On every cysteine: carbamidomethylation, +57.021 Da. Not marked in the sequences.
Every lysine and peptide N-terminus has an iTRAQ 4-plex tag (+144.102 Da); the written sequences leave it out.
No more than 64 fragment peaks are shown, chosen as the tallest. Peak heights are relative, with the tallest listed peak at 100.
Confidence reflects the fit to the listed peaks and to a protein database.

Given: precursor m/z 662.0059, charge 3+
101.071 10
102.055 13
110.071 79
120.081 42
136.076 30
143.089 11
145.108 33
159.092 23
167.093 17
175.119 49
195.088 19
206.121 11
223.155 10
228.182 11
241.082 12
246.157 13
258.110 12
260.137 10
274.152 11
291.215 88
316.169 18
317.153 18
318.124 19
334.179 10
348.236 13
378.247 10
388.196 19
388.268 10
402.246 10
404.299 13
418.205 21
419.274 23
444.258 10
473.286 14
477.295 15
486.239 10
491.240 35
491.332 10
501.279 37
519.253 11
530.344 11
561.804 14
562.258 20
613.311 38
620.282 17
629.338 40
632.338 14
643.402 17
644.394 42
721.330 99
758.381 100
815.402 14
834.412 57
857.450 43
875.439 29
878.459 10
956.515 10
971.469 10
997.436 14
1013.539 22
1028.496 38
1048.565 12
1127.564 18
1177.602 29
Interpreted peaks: 758.381 (b5), 721.330 (y6), 110.071 (imm. H), 834.412 (y7), 175.119 (y1), 857.450 (b6), 629.338 (b4), 1028.496 (y9), 501.279 (b3), 491.240 (y4), 145.108 (whole tag), 1013.539 (b8), 388.196 (b2), 318.124 (y2-NH3), 195.088 (int. GH), 1127.564 (y10), 620.282 (y5), 167.093 (int. GH-CO), 473.286 (a3), 632.338 (b10^2+), 246.157 (a1), 102.055 (imm. E), 258.110 (int. QE), 274.152 (b1), 101.071 (imm. Q), 486.239 (y8^2+), 956.515 (b7), 971.469 (y8)
Candidate peptides:
  ENIQEVVGHITEGVCR (0.99)
PTMs: only the fixed ones
Molecular formula: C80[13C]3H138N25[15N]O28S
Calculated mass: 1982.9966 Da
Error: -0.3 ppm
Precursor neutral mass: 1982.996 Da

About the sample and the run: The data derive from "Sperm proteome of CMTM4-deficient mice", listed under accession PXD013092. The sample was obtained from Mus musculus. Recorded for this sample: material: sperm; itraq mix: Cmtm4 knockout and wild type. Digestion was done with trypsin. The mass spectrometer was Q Exactive.